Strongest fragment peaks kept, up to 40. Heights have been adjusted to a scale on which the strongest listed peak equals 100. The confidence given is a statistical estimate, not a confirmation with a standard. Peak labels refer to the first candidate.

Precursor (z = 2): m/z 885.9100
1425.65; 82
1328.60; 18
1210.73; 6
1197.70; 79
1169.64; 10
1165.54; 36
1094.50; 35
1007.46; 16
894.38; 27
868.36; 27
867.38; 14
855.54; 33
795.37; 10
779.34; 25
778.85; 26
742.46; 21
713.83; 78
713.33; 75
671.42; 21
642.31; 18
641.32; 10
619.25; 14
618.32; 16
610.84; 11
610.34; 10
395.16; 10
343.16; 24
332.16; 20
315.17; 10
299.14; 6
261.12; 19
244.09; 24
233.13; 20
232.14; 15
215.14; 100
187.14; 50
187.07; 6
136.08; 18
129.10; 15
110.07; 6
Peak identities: immonium H at 110.07, y1-H2O at 129.10, immonium Y at 136.08, a2 at 187.14, b2 at 215.14, internal PY-CO at 233.13, internal PY at 261.12, internal PYA at 332.16, y12 2+ at 713.33, y12 2+ M+1 at 713.83, y13 2+ at 778.85, y7 at 894.38, y8 at 1007.46, y9 at 1094.50, y10 at 1165.54, y11 at 1328.60, y12 at 1425.65
Putative peptide: TLMPYASLFQ[Deamidated]SHSC[Carbamidomethyl]K, 99%
Elemental formula: C78H119N19O24S2
Calculated mass: 1769.8117 Da
Explained intensity: 60%
Protein: Probable tubulin polyglutamylase TTLL2 (TTLL2, Q9BWV7)
Order taken from the database: T1-L2, F9-K15

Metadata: Sample from Homo sapiens. The digesting enzyme was trypsin. Ions fragmented via HCD.